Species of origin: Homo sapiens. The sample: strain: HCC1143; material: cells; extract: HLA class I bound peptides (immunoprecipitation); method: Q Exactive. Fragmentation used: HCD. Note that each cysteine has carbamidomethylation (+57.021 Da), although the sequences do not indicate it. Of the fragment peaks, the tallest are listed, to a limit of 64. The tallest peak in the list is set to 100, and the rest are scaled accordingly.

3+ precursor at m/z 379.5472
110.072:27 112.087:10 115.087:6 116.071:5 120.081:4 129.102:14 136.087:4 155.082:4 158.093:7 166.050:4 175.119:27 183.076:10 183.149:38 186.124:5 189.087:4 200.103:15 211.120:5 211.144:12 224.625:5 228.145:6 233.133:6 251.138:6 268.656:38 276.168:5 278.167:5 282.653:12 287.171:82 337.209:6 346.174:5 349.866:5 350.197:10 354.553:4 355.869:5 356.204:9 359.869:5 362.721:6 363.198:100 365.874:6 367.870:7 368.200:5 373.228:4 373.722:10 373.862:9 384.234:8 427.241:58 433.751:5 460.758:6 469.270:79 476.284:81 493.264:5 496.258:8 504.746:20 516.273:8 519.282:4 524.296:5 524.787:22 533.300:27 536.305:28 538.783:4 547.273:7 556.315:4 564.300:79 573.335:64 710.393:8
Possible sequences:
#1 AQARHPLSTR: high
Modifications: none
Calculated monoisotopic mass: 1135.6210 Da
Precursor error: -1.1 ppm
Source protein: SPRY domain-containing protein 3 (SPRYD3, Q8NCJ5)
Position in protein: 248-257
Species: Homo sapiens
Measured neutral mass: 1135.620 Da
Ions assigned:
mz,ion
175.119,y1+
276.168,y2+
363.198,y3+
476.284,y4+
573.335,y5+
287.171,y5++
710.393,y6+
433.751,y7++
469.270,y8++
533.300,y9++
355.869,y9+++
200.103,b2+
427.241,b4+
564.300,b5+
282.653,b5++
158.093,y1-NH3+
346.174,y3-NH3+
556.315,y5-NH3+
278.167,y5-H2O++
460.758,y8-NH3++
524.296,y9-H2O++
524.787,y9-NH3++
183.076,b2-NH3+
547.273,b5-NH3+
536.305,a5+
183.149,int(PL-CO)
189.087,int(ST)
211.144,int(PL)
228.145,int(AR)
356.204,int(QAR)
493.264,int(QARH)
110.072,Imm-H
112.087,Imm-R-NH3